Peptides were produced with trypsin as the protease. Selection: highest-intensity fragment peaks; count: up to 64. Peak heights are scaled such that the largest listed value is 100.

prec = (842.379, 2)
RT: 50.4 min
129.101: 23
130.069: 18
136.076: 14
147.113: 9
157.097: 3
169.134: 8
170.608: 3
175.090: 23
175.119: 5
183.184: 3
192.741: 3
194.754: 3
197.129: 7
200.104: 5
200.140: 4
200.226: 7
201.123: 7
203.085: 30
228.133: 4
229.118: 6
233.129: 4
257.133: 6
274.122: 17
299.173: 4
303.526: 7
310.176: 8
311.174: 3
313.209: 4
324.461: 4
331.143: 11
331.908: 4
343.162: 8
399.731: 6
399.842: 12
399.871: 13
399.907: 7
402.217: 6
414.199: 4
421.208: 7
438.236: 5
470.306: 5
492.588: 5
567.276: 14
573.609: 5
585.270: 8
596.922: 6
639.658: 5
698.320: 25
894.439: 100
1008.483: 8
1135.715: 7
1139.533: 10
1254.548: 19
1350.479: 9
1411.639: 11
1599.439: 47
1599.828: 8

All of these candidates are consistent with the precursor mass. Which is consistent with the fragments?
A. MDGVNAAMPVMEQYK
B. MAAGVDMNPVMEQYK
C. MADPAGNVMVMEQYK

The answer is B. Matched b and y ions by option: 6 for A, 12 for B and 6 for C.

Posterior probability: 0.99
Explained peaks: 894.439: y7+, 203.085: b2+, 698.320: y5+, 129.101: y1-H2O+, 175.090: a2+, 1254.548: y10+, 274.122: b3+, 567.276: y4+, 136.076: immonium Y, 331.143: b4+, 1139.533: y9+, 147.113: y1+, 1008.483: y8+, 310.176: y2+, 169.134: PV-CO internal, 585.270: PVMEQ internal, 343.162: AGVD internal, 421.208: y3-NH3+, 197.129: PV internal, 438.236: y3+, 200.104: AAG internal, 299.173: AAGV internal, 228.133: AGV internal, 311.174: NPV internal, 157.097: GV internal